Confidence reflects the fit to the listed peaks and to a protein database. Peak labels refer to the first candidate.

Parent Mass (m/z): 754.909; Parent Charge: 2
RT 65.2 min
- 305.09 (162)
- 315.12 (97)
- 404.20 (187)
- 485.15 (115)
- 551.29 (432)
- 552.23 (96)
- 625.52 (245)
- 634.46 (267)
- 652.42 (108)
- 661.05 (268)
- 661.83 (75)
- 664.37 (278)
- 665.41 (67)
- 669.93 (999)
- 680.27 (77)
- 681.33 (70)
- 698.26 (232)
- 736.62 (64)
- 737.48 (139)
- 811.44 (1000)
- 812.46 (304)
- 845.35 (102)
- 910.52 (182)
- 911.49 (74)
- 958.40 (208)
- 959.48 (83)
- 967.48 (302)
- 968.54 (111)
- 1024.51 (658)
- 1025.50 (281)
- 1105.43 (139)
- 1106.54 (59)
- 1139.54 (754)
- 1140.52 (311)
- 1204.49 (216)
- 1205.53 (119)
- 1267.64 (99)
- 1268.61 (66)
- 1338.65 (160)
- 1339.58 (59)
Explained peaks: 811.44 [y7] | 669.93 [y13++] | 1139.54 [y11] | 1024.51 [y10] | 551.29 [y5] | 1140.52 [y11 isotope] | 812.46 [y7 isotope] | 967.48 [y9] | 1025.50 [y10 isotope] | 664.37 [y6] | 634.46 [y12++] | 698.26 [b8] | 1204.49 [b12] | 958.40 [b10] | 404.20 [y4] | 910.52 [y8] | 305.09 [y3] | 1338.65 [y13] | 1105.43 [b11] | 1205.53 [b12 isotope] | 485.15 [b5] | 968.54 [y9 isotope] | 845.35 [b9] | 1267.64 [y12] | 552.23 [y5 isotope] | 959.48 [b10 isotope] | 680.27 [b8-H2O] | 911.49 [y8 isotope] | 665.41 [y6 isotope] | 1268.61 [y12 isotope] | 1106.54 [b11 isotope] | 1339.58 [y13 isotope]
Proposed sequence: AVAQDGGVFLFVGTK (99%)
PTMs: none
Theoretical neutral mass: 1507.8035 Da
Matched intensity: 89%
Bond coverage: 11 of 14
Measured neutral mass: 1507.803 Da
Residues the ladder does not order: A1-V2, G13-K15

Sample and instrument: Cleavage enzyme: trypsin. Spectra were acquired by CID fragmentation; the instrument was LTQ Orbitrap Velos. Fragment tolerance: 0.5 m/z.